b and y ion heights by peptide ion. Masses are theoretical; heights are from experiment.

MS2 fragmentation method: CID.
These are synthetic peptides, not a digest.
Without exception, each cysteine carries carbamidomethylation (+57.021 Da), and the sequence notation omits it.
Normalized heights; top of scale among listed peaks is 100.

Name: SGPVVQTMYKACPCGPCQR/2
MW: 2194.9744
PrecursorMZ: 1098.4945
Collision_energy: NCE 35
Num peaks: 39
341.1819 1 b4
440.2504 6 b5
463.2082 1 y3
546.2813 1 b10(2+)
553.2205 1 y9(2+)
560.2609 5 y4
568.3090 5 b6
617.2679 9 y10(2+)
617.2824 9 y5
669.3566 4 b7
698.7996 1 y11(2+)
710.3416 1 b13(2+)
764.3198 6 y12(2+)
777.3130 3 y6
790.3569 2 b14(2+)
800.3971 6 b8
814.8436 5 y13(2+)
874.3658 100 y7
878.8729 7 y14(2+)
928.4072 21 y15(2+)
947.4094 1 b17(2+)
963.4604 12 b9
977.9413 5 y16(2+)
1026.4678 18 y17(2+)
1034.3965 79 y8
1105.4336 49 y9
1162.5925 26 b11
1233.5286 59 y10
1322.6232 48 b12
1396.5919 54 y11
1419.6759 3 b13
1527.6323 23 y12
1579.7065 6 b14
1628.6801 28 y13
1636.7280 2 b15
1756.7386 19 y14
1855.8070 9 y15
1893.8114 1 b17
1954.8755 1 y16

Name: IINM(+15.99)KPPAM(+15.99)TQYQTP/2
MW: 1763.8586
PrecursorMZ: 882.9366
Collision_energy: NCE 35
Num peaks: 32
341.2183 2 b3
345.1768 1 y3
441.2493 1 b8(2+)
488.2537 6 b4
508.2402 1 y4
565.2908 1 b10(2+)
616.3487 20 b5
629.3201 1 b11(2+)
636.2988 1 y5
639.3134 1 y11(2+)
710.8518 6 b12(2+)
712.8311 7 y12(2+)
713.4014 3 b6
737.3464 3 y6
769.8525 20 y13(2+)
774.8811 21 b13(2+)
810.4542 1 b7
825.4049 100 b14(2+)
881.4913 1 b8
955.4189 1 y8
1028.5267 9 b9
1052.4717 1 y9
1129.5745 5 b10
1149.5245 33 y10
1257.6329 9 b11
1277.6195 3 y11
1420.6963 8 b12
1424.6549 1 y12
1538.6978 1 y13
1548.7549 5 b13
1649.8026 1 b14
1651.7819 1 y14

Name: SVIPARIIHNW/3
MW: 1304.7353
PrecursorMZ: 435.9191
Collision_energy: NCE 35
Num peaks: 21
187.1077 16 b2
205.0972 1 y1
285.1452 1 y4(2+)
300.1918 6 b3
312.6950 1 b6(2+)
319.1401 1 y2
341.6872 1 y5(2+)
369.2371 1 b7(2+)
397.2445 1 b4
455.2563 1 y7(2+)
456.1990 1 y3
494.3085 1 b9(2+)
503.7827 43 y8(2+)
551.3300 2 b10(2+)
560.3247 100 y9(2+)
569.2831 1 y4
609.8589 1 y10(2+)
624.3828 1 b6
682.3671 1 y5
737.4669 1 b7
850.5509 1 b8

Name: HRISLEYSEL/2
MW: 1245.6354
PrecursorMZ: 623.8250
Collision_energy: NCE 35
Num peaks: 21
261.1445 2 y2
294.1673 5 b2
304.1874 1 b5(2+)
348.1765 3 y3
407.2514 2 b3
450.2403 12 b7(2+)
493.7563 19 b8(2+)
494.2834 8 b4
511.2399 12 y4
555.2955 1 y9(2+)
558.2776 100 b9(2+)
607.3674 10 b5
640.2825 1 y5
736.4100 20 b6
753.3665 1 y6
840.3986 1 y7
899.4734 21 b7
953.4826 2 y8
986.5054 9 b8
1109.5837 1 y9
1115.5480 3 b9

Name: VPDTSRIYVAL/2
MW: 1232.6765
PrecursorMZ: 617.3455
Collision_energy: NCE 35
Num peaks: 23
197.1284 4 b2
203.1390 22 y2
302.2074 6 y3
312.1554 3 b3
385.2138 5 b7(2+)
413.2031 7 b4
465.2708 5 y4
466.7455 73 b8(2+)
500.2351 1 b5
516.2797 56 b9(2+)
551.7982 94 b10(2+)
567.8113 100 y10(2+)
578.3548 7 y5
656.3362 6 b6
734.4559 6 y6
769.4203 13 b7
821.4880 5 y7
922.5356 10 y8
932.4836 36 b8
1031.5520 53 b9
1037.5626 13 y9
1102.5891 14 b10
1134.6154 4 y10

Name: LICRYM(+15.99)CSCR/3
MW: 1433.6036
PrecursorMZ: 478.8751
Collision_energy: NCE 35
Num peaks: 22
168.0784 1 y2(2+)
175.1190 1 y1
211.5945 1 y3(2+)
227.1754 5 b2
291.6098 1 y4(2+)
335.1496 1 y2
353.6889 1 b5(2+)
365.1275 1 y5(2+)
387.2061 1 b3
422.1816 1 y3
427.2066 1 b6(2+)
507.2219 1 b7(2+)
524.7097 2 y7(2+)
543.3072 1 b4
582.2123 1 y4
604.7250 100 y8(2+)
630.7532 1 b9(2+)
661.2670 8 y9(2+)
706.3705 1 b5
729.2477 1 y5
853.4059 1 b6
892.3110 1 y6

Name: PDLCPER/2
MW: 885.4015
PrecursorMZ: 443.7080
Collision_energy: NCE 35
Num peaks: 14
175.1190 19 y1
213.0870 63 b2
281.1261 2 y4(2+)
304.1616 2 y2
326.1711 27 b3
337.6682 8 y5(2+)
395.1816 8 y6(2+)
401.2143 89 y3
486.2017 33 b4
561.2449 75 y4
583.2545 2 b5
674.3290 100 y5
712.2971 18 b6
789.3560 40 y6

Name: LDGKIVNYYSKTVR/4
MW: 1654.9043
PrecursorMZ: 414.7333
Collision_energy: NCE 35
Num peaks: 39
137.5973 1 y2(2+)
175.1190 2 y1
188.1212 1 y3(2+)
197.4589 1 y5(3+)
229.1183 7 b2
252.1686 1 y4(2+)
264.1630 1 b5(2+)
274.1874 1 y2
286.1397 1 b3
295.6847 2 y5(2+)
306.1678 1 y7(3+)
344.1821 1 y8(3+)
375.2350 3 y3
377.2049 2 y9(3+)
377.2163 2 y6(2+)
452.2504 1 b8(2+)
457.5979 1 y11(3+)
458.7480 3 y7(2+)
461.5820 1 b12(3+)
476.6050 60 y12(3+)
494.6048 1 b13(3+)
503.3300 2 y4
514.9473 100 y13(3+)
515.7695 41 y8(2+)
527.3188 1 b5
533.7820 1 b9(2+)
565.3036 6 y9(2+)
577.2980 1 b10(2+)
590.3621 2 y5
621.8457 7 y10(2+)
626.3872 1 b6
641.3455 1 b11(2+)
714.4039 1 y12(2+)
740.4301 1 b7
741.4036 1 b13(2+)
753.4254 1 y6
903.4935 1 b8
916.4887 1 y7
1153.5887 1 b10

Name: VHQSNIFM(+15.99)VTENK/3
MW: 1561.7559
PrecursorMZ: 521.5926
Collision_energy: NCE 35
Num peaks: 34
183.1002 1 b3(2+)
237.1346 3 b2
246.1266 1 y4(2+)
261.1557 14 y2
283.6377 3 b5(2+)
295.6609 7 y5(2+)
340.1797 27 b6(2+)
365.1932 2 b3
369.1786 24 y6(2+)
390.1983 23 y3
413.7140 74 b7(2+)
442.7128 74 y7(2+)
452.2252 2 b4
487.2317 82 b8(2+)
491.2460 66 y4
499.2548 16 y8(2+)
536.7659 26 b9(2+)
556.2762 1 y9(2+)
566.2681 25 b5
587.2897 48 b10(2+)
590.3144 82 y5
599.7922 3 y10(2+)
651.8110 19 b11(2+)
663.8215 6 y11(2+)
679.3522 89 b6
708.8325 23 b12(2+)
732.3510 1 y12(2+)
737.3498 100 y6
826.4206 17 b7
884.4182 28 y7
973.4560 8 b8
997.5023 1 y8
1072.5244 1 b9
1111.5452 1 y9

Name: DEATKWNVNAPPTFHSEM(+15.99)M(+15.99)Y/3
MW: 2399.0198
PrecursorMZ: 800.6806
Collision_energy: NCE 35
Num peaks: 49
245.0768 1 b2
273.1319 2 b5(2+)
316.1139 3 b3
329.1166 5 y2
366.1716 4 b6(2+)
415.1464 1 y6(2+)
417.1616 3 b4
423.1931 7 b7(2+)
476.1520 4 y3
529.7487 5 b9(2+)
539.2044 3 y8(2+)
545.2566 9 b5
565.2673 16 b10(2+)
587.7308 5 y9(2+)
605.1946 9 y4
636.2572 100 y10(2+)
662.3200 4 b12(2+)
671.7758 9 y11(2+)
692.2266 9 y5
712.8439 26 b13(2+)
728.7972 20 y12(2+)
731.3359 8 b6
778.3314 27 y13(2+)
786.3781 22 b14(2+)
829.2855 5 y6
835.3529 5 y14(2+)
845.3788 4 b7
854.9075 4 b15(2+)
898.4235 2 b16(2+)
928.3925 10 y15(2+)
944.4472 10 b8
962.9448 10 b17(2+)
976.3539 14 y7
992.4400 5 y16(2+)
1036.4625 17 b18(2+)
1042.9639 7 y17(2+)
1058.4901 8 b9
1077.4016 6 y8
1078.4824 16 y18(2+)
1109.9802 21 b19(2+)
1129.5272 33 b10
1174.4543 11 y9
1226.5801 2 b11
1271.5071 20 y10
1323.6328 1 b12
1342.5442 1 y11
1424.6804 1 b13
1456.5872 1 y12
1571.7489 1 b14

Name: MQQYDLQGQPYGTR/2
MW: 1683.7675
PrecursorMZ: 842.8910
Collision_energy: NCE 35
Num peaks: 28
260.1064 2 b2
276.1666 1 y2
333.1881 6 y3
388.1649 4 b3
496.2514 2 y4
510.2671 1 y9(2+)
551.2283 5 b4
593.3042 100 y5
649.3122 2 y11(2+)
666.2552 7 b5
713.3415 10 y12(2+)
721.3628 7 y6
777.3708 3 y13(2+)
778.3842 40 y7
779.3392 22 b6
906.4428 19 y8
907.3978 22 b7
964.4193 7 b8
1019.5269 10 y9
1092.4779 53 b9
1134.5538 14 y10
1189.5306 1 b10
1297.6172 11 y11
1352.5940 8 b11
1409.6155 2 b12
1425.6757 8 y12
1510.6631 2 b13
1553.7343 1 y13

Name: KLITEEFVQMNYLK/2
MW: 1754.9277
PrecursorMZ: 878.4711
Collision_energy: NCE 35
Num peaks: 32
260.1969 3 y2
355.2704 21 b3
423.2602 14 y3
431.2395 2 b7(2+)
448.2390 4 y7(2+)
456.3181 14 b4
537.3031 20 y4
585.3607 24 b5
586.2944 9 y9(2+)
667.3447 5 b11(2+)
668.3436 50 y5
701.3396 8 y11(2+)
714.4033 47 b6
748.8763 39 b12(2+)
757.8816 10 y12(2+)
796.4022 86 y6
805.4183 19 b13(2+)
814.4236 44 y13(2+)
861.4716 100 b7
895.4706 48 y7
960.5400 57 b8
1042.5391 63 y8
1088.5986 38 b9
1171.5817 70 y9
1219.6392 29 b10
1300.6241 40 y10
1333.6820 17 b11
1401.6719 97 y11
1496.7454 24 b12
1514.7560 59 y12
1609.8295 30 b13
1627.8400 22 y13

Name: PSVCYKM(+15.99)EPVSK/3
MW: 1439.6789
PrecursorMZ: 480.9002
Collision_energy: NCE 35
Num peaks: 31
147.1128 2 y1
167.1103 2 y3(2+)
185.0921 6 b2
234.1448 7 y2
280.1579 1 y5(2+)
284.1605 3 b3
333.2133 1 y3
353.6756 5 y6(2+)
368.1783 2 b6(2+)
417.7231 2 y7(2+)
430.2660 16 y4
441.6960 2 b7(2+)
444.1911 4 b4
499.2548 4 y8(2+)
506.2173 7 b8(2+)
554.7437 3 b9(2+)
559.3086 5 y5
579.2701 19 y9(2+)
604.2780 8 b10(2+)
607.2545 7 b5
628.8043 46 y10(2+)
647.7939 4 b11(2+)
672.3203 100 y11(2+)
706.3440 14 y6
735.3494 6 b6
834.4390 1 y7
882.3848 1 b7
997.5023 1 y8
1011.4274 1 b8
1108.4802 1 b9
1157.5330 1 y9